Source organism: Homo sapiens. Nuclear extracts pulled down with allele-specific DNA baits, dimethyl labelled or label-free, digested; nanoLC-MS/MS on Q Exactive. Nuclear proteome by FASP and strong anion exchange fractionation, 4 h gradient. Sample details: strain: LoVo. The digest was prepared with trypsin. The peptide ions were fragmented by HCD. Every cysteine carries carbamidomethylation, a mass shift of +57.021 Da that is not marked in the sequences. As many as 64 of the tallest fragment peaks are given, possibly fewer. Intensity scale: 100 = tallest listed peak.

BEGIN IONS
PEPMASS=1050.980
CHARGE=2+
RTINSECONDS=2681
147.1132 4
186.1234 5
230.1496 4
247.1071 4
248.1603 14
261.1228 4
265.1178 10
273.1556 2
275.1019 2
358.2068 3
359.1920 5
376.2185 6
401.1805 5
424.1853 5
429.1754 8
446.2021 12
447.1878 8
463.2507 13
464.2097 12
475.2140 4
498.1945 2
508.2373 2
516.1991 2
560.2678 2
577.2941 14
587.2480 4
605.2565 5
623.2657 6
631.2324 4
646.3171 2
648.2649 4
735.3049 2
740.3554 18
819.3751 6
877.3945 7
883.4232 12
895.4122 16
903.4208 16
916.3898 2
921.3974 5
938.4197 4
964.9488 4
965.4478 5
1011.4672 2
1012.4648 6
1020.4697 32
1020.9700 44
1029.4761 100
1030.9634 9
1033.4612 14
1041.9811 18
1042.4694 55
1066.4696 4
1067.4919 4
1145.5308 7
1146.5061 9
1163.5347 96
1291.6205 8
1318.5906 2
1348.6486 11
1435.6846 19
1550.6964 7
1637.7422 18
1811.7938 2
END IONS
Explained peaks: y9 1163.5347, precursor-NH3++ 1042.4694, y12 1435.6846, y14 1637.7422, y6 740.3554, precursor-H2O++ 1041.9811, y7 903.4208, y5 577.2941, y2 248.1603, y4 463.2507, b3 464.2097, b3-H2O 446.2021, y15++ 883.4232, y11 1348.6486, y9-NH3 1146.5061, b3-NH3 447.1878, y10 1291.6205, y13 1550.6964, y9-H2O 1145.5308, y14++ 819.3751, y3 376.2185, y16++ isotope 965.4478, b8-NH3 921.3974, int GK 186.1234, int PYY 424.1853, y3-NH3 359.1920, b5-H2O 648.2649, b8 938.4197, int PY 261.1228, y1 147.1132, y2-H2O 230.1496, y16++ 964.9488, int PYYY 587.2480, y3-H2O 358.2068, y5-NH3 560.2678, int SGK 273.1556, y10++ 646.3171
Likeliest peptide: (+43.01)-EYKSDSGKPYYYNSQTK [confident, 99%]
Theoretical neutral mass: 2099.9436 Da
Backbone bonds with an ion: 15 of 16
Order not fixed by the main ion series: P9-Y10